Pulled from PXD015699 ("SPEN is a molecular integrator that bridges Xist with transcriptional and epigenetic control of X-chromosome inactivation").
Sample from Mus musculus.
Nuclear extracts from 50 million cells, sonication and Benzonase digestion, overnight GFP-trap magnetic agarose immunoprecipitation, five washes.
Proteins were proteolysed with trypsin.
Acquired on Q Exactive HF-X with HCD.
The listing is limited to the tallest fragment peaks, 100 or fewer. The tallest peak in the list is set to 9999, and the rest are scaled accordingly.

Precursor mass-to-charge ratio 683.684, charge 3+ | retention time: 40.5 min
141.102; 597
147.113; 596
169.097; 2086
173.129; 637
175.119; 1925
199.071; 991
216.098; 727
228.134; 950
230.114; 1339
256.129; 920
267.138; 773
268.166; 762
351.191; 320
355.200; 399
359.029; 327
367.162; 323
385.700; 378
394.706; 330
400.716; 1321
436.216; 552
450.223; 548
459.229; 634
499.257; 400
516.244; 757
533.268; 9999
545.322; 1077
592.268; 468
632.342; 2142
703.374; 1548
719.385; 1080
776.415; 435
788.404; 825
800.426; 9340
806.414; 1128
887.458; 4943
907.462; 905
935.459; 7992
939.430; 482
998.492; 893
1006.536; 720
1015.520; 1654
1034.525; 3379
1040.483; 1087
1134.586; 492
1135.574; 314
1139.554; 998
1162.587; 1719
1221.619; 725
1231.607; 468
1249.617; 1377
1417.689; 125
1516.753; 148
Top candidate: RFLQSSSEVQSPAVPSSSR - 0.99
Mods: none; Chemical formula: C86H141N27O31; Intensity explained: 85%; Bond coverage: 11 of 18; From protein: Protein MCM10 homolog (Mcm10, Q0VBD2); Order not shown by the fragments: R1-Q4, A13-V14
Assignments: 533.268: y(5)+, 800.426: y(8)+, 935.459: b(8)+, 887.458: y(9)+, 1034.525: b(9)+, 169.097: internal PA, 175.119: y(1)+, 1162.587: b(10)+, 1015.520: y(10)+, 703.374: y(7)+, 1249.617: b(11)+, 400.716: y(8)++, 806.414: b(7)+, 719.385: b(6)+, 545.322: b(4)+, 228.134: internal VQ, 256.129: internal SPA, 907.462: a(8)+, 998.492: y(10)-NH3+, 788.404: b(7)-H2O+, 267.138: y(5)++, 268.166: internal PAV, 516.244: y(5)-NH3+, 216.098: internal QS, 1221.619: a(11)+, 1006.536: a(9)+, 459.229: b(8)-H2O++, 141.102: internal PA-CO, 436.216: y(4)+, 1134.586: a(10)+, 1231.607: b(11)-H2O+, 499.257: y(10)-H2O++, 355.200: internal SPAV, 394.706: b(7)-H2O++, 351.191: b(6)-H2O++